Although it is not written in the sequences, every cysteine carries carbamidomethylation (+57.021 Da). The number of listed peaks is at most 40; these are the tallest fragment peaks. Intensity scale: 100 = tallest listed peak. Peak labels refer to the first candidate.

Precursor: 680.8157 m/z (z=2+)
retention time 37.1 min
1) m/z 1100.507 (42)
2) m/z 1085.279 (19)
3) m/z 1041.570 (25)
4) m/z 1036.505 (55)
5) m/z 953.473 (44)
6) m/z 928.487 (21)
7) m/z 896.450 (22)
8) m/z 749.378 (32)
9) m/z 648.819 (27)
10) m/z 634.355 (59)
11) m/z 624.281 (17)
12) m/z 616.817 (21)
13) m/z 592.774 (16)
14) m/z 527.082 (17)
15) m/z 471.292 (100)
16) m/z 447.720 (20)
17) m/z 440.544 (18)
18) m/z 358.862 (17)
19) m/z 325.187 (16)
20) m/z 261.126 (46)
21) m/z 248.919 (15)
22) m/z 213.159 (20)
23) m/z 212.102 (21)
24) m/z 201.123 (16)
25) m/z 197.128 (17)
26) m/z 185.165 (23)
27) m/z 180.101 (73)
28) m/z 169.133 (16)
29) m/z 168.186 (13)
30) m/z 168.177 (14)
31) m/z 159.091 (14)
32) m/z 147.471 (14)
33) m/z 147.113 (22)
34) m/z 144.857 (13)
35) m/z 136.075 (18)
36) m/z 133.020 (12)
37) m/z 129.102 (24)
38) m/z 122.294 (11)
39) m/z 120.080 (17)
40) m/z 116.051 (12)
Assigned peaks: 147.113: y1 +K, 471.292: y4 +PNI, 634.355: y5 +Y, 749.378: y6 +D, 896.450: y7 +F, 953.473: y8 +G, 1100.507: y9 +M[Oxidation], 261.126: b2 +LM[Oxidation], 129.102: y1-H2O, 1036.505: y9-CH4SO, 197.128: b2-CH4SO, 648.819: p-CH4SO 2+, 212.102: int PN, 325.187: int PNI, 120.080: imm. F, 136.075: imm. Y
Suggested sequence: LM[Oxidation]M[Oxidation]GFDYPNIK, probability 0.99
Mods: oxidation on M2 and oxidation on M3; Chemical formula: C61H93N13O18S2; Monoisotopic mass: 1359.6203 Da; Mass error: -2.5 ppm; Share of listed intensity explained: 55%; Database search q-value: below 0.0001

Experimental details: Origin (species): Prevotella intermedia ATCC 25611 = DSM 20706. The sample: strain: ATCC 25611. Protease used: trypsin. The spectra were recorded on Orbitrap Fusion Lumos.